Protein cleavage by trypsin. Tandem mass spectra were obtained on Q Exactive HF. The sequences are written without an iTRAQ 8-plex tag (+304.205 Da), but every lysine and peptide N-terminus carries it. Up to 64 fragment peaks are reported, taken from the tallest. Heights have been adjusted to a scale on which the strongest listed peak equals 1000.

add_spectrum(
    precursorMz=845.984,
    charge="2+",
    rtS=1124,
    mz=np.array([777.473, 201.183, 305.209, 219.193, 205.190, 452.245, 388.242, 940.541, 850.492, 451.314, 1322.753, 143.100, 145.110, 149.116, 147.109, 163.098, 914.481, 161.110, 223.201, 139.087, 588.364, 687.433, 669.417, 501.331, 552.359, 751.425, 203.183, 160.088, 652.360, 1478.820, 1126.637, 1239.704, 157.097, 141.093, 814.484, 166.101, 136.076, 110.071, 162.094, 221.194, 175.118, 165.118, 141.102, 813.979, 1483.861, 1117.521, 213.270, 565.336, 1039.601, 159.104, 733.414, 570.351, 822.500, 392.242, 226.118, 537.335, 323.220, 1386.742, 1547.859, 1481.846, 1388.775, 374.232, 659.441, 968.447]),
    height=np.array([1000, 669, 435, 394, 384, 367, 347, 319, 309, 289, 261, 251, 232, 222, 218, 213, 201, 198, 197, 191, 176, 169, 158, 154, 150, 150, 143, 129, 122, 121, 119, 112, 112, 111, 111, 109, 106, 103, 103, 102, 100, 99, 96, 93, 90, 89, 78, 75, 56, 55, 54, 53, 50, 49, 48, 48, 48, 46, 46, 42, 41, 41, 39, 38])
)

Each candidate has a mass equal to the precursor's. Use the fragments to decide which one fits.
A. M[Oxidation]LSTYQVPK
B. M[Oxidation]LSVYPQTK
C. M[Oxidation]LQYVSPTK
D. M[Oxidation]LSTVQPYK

The answer is B, M[Oxidation]LSVYPQTK. In terms of matched b and y ions, the counts are 7 for A, 12 for B, 6 for C and 7 for D.

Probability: 98%
Fragment ions: immonium Y 136.08 | tag ion 305.21 | y1 451.31 | b1 452.25 | b2-CH4SO 501.33 | a2 537.34 | y2 552.36 | b2 565.34 | b3-CH4SO 588.36 | b3 652.36 | b4-CH4SO 687.43 | b4-H2O 733.41 | b4 751.43 | y4 777.47 | precursor-CH4SO++ 813.98 | precursor-CH4SO++ 13C 814.48 | b5-CH4SO 850.49 | b5 914.48 | y5 940.54 | y6 1039.60 | y7 1126.64 | y8 1239.70